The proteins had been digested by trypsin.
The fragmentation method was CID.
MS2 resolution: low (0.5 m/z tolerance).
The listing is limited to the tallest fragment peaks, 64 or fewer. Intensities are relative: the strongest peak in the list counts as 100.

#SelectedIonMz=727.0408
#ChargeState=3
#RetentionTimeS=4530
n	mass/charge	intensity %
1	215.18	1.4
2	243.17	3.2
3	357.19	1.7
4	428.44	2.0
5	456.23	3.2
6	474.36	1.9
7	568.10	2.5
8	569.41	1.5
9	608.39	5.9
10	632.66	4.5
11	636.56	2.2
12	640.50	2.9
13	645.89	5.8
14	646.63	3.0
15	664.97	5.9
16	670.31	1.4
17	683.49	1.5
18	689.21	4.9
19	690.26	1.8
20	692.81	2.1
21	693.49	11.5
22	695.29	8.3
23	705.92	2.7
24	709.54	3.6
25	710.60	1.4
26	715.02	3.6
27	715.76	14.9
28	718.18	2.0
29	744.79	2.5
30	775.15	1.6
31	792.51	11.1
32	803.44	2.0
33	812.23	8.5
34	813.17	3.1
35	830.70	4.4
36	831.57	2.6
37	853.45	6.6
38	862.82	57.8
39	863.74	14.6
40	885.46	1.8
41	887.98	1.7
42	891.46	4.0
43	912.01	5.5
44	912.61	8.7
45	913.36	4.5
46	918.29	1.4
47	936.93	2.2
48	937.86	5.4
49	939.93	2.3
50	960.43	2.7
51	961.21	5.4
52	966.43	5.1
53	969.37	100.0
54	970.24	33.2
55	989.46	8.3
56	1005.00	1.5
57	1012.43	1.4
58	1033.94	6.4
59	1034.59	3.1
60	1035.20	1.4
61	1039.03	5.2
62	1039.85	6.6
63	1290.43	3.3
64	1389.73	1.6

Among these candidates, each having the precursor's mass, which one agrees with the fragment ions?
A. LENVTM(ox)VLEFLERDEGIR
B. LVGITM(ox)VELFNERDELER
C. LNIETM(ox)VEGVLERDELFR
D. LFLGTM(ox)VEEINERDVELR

Answer: A
Matched b and y ions: 15 for A, 2 for B, 2 for C and 4 for D.

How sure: confident
Explained peaks: y16^2 = 969.37, y14^2 = 862.82, y13^2 = 812.23, y15^2 = 912.01, y10^2 = 632.66, b2 = 243.17, y9^2 = 568.10, b7 = 803.44, b3 = 357.19